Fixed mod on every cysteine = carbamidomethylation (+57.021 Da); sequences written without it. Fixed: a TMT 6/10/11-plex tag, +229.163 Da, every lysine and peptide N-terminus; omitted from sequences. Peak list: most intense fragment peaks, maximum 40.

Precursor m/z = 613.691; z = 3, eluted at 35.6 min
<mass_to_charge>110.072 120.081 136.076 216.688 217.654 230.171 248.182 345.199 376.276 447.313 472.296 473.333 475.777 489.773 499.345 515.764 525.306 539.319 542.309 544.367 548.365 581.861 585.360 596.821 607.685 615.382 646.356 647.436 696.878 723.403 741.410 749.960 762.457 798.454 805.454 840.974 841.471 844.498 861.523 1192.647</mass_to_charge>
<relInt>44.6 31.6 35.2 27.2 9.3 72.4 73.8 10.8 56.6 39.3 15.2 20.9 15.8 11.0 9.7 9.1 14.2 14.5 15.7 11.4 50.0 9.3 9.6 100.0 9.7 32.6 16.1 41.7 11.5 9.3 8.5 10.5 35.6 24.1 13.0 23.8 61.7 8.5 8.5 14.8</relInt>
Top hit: FRPGQYVDVTAK
Estimated confidence: confident, 99%
Modified residues: only the fixed ones | Formula: C79[13C]8H137N19[15N]2O22 | Theoretical neutral mass: 1838.0456 Da | Matched intensity: 56% | Backbone bonds with an ion: 6 of 11 | Measured neutral mass: 1838.051 Da | Termini: one end was not made by the enzyme
Peak assignments: 376.276 [y1], 447.313 [y2], 548.365 [y3], 647.436 [y4], 762.457 [y5], 861.523 [y6], 489.773 [b6++], 1192.647 [b8], 596.821 [b8++], 646.356 [b9++], 696.878 [b10++], 844.498 [y6-NH3], 798.454 [b5-NH3], 723.403 [b11-H2O++], 607.685 [prec-H2O+++], 120.081 [imm. F], 136.076 [imm. Y], 230.171 [tag ion]

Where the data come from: The sample was sourced from Rattus norvegicus. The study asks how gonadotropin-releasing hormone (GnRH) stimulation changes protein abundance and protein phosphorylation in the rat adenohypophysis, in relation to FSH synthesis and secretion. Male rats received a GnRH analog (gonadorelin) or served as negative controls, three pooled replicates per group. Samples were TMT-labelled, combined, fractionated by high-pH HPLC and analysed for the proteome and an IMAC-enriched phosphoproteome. The sample: material: adenohypophysis; multiplexed conditions: negative control and GnRH (gonadorelin) treated. For digestion, trypsin was used. Spectra were recorded on Q Exactive HF using HCD fragmentation.